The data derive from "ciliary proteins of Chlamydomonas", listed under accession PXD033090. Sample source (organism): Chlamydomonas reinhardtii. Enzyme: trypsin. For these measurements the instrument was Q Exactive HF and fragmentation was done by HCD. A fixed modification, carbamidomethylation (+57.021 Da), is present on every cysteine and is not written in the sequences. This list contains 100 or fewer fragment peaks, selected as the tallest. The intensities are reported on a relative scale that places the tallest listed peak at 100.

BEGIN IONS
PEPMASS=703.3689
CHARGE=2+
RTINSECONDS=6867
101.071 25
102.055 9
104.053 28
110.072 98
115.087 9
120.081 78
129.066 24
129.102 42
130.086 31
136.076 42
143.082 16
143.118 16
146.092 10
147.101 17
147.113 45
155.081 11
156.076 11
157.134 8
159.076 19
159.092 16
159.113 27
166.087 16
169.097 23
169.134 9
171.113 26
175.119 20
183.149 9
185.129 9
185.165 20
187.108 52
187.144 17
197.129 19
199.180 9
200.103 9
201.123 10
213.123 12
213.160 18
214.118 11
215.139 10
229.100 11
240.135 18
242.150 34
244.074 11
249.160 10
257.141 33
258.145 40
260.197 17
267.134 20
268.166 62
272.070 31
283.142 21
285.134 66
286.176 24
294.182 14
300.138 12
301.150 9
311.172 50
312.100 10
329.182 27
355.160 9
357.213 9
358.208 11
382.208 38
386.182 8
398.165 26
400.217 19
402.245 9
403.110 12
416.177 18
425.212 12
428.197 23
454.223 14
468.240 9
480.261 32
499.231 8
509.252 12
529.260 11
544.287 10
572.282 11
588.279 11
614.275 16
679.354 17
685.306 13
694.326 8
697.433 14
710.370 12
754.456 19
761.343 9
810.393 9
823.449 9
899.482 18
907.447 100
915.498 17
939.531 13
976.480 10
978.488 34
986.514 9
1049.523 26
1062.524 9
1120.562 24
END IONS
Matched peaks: y1 (147.113) | y2 (294.182) | y3 (480.261) | y5 (679.354) | y6 (810.393) | y7 (907.447) | y7^2 (454.223) | y8 (978.488) | y9 (1049.523) | y10 (1120.562) | b2 (187.108) | b3 (286.176) | b4 (357.213) | y1-18 (129.102) | y1-17 (130.086) | b2-18 (169.097) | b3-18 (268.166) | a2 (159.113) | int. AAA (214.118) | int. AAP (240.135) | int. VAA (242.150) | int. SVA (258.145) | int. APM (300.138) | int. AAAP (311.172) | int. SVAA (329.182) | int. AQW (386.182) | int. PMAQ (428.197) | int. PMAQW (614.275) | int. PMAQWF (761.343) | imm. Q (101.071) | imm. M (104.053) | imm. F (120.081) | imm. W (159.092)
Best candidate: VSVAAAPMAQWFK (0.99)
PTMs: none; Calculated mass: 1404.7224 Da; Precursor mass error: +0.6 ppm; Intensity explained: 47%; Bonds covered: 10 of 12; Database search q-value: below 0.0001; Neutral mass: 1404.723 Da; Residues whose order the peaks leave open: V1-S2, A9-Q10